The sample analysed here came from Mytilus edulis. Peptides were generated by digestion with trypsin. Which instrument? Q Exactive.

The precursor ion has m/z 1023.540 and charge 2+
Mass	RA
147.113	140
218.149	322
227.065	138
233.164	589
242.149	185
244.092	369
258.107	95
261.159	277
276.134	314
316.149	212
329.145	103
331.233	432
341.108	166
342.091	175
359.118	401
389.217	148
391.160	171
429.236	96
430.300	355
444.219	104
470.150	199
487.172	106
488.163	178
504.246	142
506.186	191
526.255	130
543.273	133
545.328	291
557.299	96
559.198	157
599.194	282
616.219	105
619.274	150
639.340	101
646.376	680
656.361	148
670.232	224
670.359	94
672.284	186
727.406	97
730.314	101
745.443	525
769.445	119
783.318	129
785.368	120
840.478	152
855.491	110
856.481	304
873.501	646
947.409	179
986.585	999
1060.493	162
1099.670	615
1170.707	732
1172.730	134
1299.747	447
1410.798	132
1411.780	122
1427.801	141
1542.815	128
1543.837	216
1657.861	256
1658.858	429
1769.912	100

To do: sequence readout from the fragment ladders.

Precursor at m/z 1023.540 and 2+, hence neutral mass 2045.065 Da.

y series, C-terminal residue first, counted from water plus a proton (19.018):
y1 147.113: +128.095 = K
y2 218.149: +71.036 = A
y3 331.233: +113.084 = L/I
y4 430.300: +99.067 = V
y5 545.328: +115.028 = D
y6 646.376: +101.048 = T
y7 745.443: +99.067 = V
y8 873.501: +128.058 = Q
y9 986.585: +113.084 = L/I
y10 1099.670: +113.085 = L/I
y11 1170.707: +71.037 = A
y12 1299.747: +129.040 = E
y13 1427.801: +128.054 = Q
y15 1657.861: +230.060 = a gap consistent with D + D
Last y ion to whole peptide (MH+): 388.21 = a gap (residues unknown)

b ions, from the N-terminus, starting at a proton (1.007):
b2 261.159: +260.152 = perhaps F + L/I (order unknown)
b3 389.217: +128.058 = Q
b4 504.246: +115.029 = D
b5 619.274: +115.028 = D
b(n) 947.409: +328.135 = a gap (residues unknown)
b(n) 1060.493: +113.084 = L/I

Reading, N- to C-terminus: [260.152 Da]QDDQEALLQVTDVLAK (unresolved stretches are given as masses). L stands for leucine or isoleucine, which have the same mass.

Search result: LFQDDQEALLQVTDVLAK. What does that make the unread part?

The gap of 260.152 is LF, calculated 260.152.
Total: 2045.068 Da calculated, 2045.065 Da from the precursor.

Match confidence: almost certain
Assigned peaks:
ion	m/z
y1	147.113
y2	218.149
a2	233.164
internal LQ	242.149
internal QD	244.092
internal QE	258.107
b2	261.159
internal FQ	276.134
internal VTD	316.149
internal QEA	329.145
y3	331.233
internal QDD	359.118
b3	389.217
internal FQD	391.160
internal TDVL	429.236
y4	430.300
internal DDQE	488.163
b4	504.246
internal FQDD	506.186
y5	545.328
b5	619.274
y6	646.376
y7	745.443
y8-18	855.491
y8-17	856.481
y8	873.501
b8	947.409
y9	986.585
b9	1060.493
y10	1099.670
y11	1170.707
y12	1299.747
y13	1427.801
y15	1657.861
y15 isotope	1658.858